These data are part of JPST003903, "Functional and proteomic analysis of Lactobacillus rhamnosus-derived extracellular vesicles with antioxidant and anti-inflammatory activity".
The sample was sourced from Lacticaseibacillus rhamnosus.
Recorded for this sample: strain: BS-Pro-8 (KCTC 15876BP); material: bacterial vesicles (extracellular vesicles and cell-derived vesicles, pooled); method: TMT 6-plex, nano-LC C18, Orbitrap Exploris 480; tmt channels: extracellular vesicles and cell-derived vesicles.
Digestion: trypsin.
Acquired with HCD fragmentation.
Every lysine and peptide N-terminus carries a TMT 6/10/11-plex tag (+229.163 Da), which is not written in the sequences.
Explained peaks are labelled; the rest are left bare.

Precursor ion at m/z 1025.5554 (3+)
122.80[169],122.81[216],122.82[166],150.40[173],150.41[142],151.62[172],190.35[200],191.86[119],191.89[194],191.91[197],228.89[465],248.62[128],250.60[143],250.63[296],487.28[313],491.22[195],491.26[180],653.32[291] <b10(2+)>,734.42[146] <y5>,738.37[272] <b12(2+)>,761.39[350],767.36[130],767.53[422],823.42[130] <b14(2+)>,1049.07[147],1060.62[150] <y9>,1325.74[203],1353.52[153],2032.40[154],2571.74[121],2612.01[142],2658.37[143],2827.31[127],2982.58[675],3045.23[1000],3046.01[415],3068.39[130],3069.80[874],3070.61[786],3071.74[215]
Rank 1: PDHSINPDEAVALGAAVQGGVISGDVK
Chance of being right: 60%
Measured neutral mass: 3073.644 Da